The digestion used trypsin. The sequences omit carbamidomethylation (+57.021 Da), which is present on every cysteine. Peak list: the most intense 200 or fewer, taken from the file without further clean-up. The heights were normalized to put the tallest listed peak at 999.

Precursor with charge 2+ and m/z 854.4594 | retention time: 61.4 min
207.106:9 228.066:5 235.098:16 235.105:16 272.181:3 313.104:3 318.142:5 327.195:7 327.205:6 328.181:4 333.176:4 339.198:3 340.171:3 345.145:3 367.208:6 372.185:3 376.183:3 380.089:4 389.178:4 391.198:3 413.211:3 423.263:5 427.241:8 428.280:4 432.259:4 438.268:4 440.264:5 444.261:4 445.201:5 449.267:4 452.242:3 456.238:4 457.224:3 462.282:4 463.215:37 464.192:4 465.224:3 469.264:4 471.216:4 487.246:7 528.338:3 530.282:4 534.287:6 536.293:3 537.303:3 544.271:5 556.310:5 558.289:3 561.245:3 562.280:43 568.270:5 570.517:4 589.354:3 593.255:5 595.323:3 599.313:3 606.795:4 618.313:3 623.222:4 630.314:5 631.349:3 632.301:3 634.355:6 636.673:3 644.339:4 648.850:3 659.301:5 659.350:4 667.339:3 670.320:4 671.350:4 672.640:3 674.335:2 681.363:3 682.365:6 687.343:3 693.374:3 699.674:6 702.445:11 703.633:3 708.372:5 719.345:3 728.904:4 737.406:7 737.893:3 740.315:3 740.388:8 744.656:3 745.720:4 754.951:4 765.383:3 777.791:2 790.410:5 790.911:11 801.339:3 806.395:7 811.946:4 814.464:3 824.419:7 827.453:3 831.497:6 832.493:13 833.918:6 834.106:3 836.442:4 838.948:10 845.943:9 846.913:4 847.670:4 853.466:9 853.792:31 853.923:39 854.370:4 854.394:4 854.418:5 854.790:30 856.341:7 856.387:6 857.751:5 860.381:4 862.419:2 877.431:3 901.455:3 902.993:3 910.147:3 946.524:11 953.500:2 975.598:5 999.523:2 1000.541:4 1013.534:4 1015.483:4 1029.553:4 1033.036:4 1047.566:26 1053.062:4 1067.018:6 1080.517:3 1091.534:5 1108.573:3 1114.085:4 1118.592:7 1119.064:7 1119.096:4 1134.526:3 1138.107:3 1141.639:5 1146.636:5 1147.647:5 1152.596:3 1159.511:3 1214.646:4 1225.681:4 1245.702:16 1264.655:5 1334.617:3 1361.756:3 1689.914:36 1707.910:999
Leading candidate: SFIDVVTDELKKGEK (highly likely, 90%)
Modifications: none
Elemental formula: C76H126N18O26
Error: -2.8 ppm
Matched intensity: 64%
Backbone bonds with an ion: 9 of 14
Observed mass: 1706.904 Da
Order not fixed by the main ion series: S1-F2, I3-D4, G13-K15
Assignments: 235.105 = b2, 333.176 = y3, 445.201 = b4-H2O, 463.215 = b4, 534.287 = a5, 544.271 = b5-H2O, 562.280 = b5, 589.354 = y5, 702.445 = y6, 708.372 = b13-NH3 2+, 728.904 = y13-NH3 2+, 737.406 = y13 2+, 814.464 = y7-NH3, 831.497 = y7, 845.943 = precursor-NH3 2+, 877.431 = b8, 946.524 = y8, 1029.553 = y9-H2O, 1047.566 = y9, 1146.636 = y10, 1147.647 = y10 M+1, 1245.702 = y11, 1707.910 = precursor